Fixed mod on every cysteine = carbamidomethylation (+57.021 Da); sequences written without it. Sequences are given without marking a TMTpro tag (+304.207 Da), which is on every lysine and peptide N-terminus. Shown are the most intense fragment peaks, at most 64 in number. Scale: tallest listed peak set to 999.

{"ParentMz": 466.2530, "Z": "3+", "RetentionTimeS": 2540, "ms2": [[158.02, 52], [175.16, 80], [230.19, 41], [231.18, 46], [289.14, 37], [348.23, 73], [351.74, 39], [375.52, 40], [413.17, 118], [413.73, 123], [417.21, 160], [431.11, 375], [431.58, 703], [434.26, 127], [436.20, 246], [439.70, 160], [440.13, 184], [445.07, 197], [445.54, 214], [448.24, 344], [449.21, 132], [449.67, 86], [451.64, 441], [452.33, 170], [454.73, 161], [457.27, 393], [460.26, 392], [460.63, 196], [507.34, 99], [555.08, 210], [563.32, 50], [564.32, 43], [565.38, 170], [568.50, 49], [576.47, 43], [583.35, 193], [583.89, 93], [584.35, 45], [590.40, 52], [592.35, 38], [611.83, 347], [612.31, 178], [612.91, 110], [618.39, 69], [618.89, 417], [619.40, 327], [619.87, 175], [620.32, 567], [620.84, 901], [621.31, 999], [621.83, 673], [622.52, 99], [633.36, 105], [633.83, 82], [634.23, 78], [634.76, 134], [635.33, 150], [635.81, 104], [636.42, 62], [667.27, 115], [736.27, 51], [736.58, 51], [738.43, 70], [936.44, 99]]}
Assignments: 175.16 y1, 289.14 y3, 436.20 y4, 507.34 y5, 667.27 y6, 738.43 y7, 936.44 y9, 231.18 b1(2+), 555.08 b7(2+), 583.35 b8(2+), 611.83 b9(2+), 158.02 y1-NH3, 460.26 p-H2O(3+)
Rank 1: RPTACAFGGR
Reliability: very likely
Mods: only the fixed ones
Chemical formula: C53[13C]7H98N18[15N]2O16S
Mass error: +0.4 ppm
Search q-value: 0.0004
Protein match: Gluconolactonase (KY5_6809, A0A291QJX4)
Residues: 235-244

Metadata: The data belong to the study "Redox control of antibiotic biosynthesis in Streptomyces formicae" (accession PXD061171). Material from Streptomyces formicae was analysed. The sample: material: whole-cell biomass; medium: SFM agar; time: 5 days growth. Cleavage enzyme: trypsin. Precursors were fragmented using CID; instrument: Orbitrap Eclipse. Low-resolution MS/MS; allow 0.5 m/z on fragment masses.